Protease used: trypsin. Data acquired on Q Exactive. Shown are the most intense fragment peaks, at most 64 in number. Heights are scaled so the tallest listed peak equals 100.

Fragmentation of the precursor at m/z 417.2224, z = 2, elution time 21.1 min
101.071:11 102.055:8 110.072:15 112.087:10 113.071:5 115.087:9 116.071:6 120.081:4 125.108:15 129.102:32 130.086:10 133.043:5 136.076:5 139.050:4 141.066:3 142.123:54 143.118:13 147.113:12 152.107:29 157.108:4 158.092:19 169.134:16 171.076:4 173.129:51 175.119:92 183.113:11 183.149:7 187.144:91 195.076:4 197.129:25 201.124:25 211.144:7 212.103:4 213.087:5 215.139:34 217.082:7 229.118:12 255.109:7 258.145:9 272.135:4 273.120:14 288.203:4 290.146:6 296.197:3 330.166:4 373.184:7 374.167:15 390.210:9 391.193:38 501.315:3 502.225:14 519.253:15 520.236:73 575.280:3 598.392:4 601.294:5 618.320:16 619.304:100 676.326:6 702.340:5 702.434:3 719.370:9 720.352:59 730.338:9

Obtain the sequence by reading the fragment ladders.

The precursor at m/z 417.2224, charge 2+, has a neutral mass of 832.430 Da.

y series from the C-terminal end, starting value H2O + H+ (19.018):
y1 175.119: +156.101 = R
y2 290.146: +115.027 = maybe D
y3 391.193: +101.047 = T
y4 520.236: +129.043 = E
y5 619.304: +99.068 = V
y6 720.352: +101.048 = T
How far from the last y ion to MH+? 113.09 = L/I

So far the sequence reads LTVET[115.027 Da]R, with masses in place of the unread parts. L is written for L/I.

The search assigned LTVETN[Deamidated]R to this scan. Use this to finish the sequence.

115.027: N[Deamidated], 115.027 by calculation
The peptide's calculated mass is 832.429 Da.

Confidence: confident
Explained peaks: imm E (102.055); imm R-NH3 (112.087); y_1-H2O (157.108); y_1-NH3 (158.092); internal-TV-CO (173.129); y_1 (175.119); internal-TV-H2O (183.113); a_2 (187.144); b_2-H2O (197.129); internal-TV (201.124); b_2 (215.139); internal-TN[Deamidated] (217.082); internal-VE (229.118); y_2-H2O (272.135); y_2-NH3 (273.120); y_2 (290.146); b_3-H2O (296.197); internal-TVE (330.166); y_3-H2O (373.184); y_3-NH3 (374.167); y_3 (391.193); y_4-H2O (502.225); y_4 (520.236); y_5-H2O (601.294); y_5 (619.304); y_6-H2O (702.340); y_6 (720.352)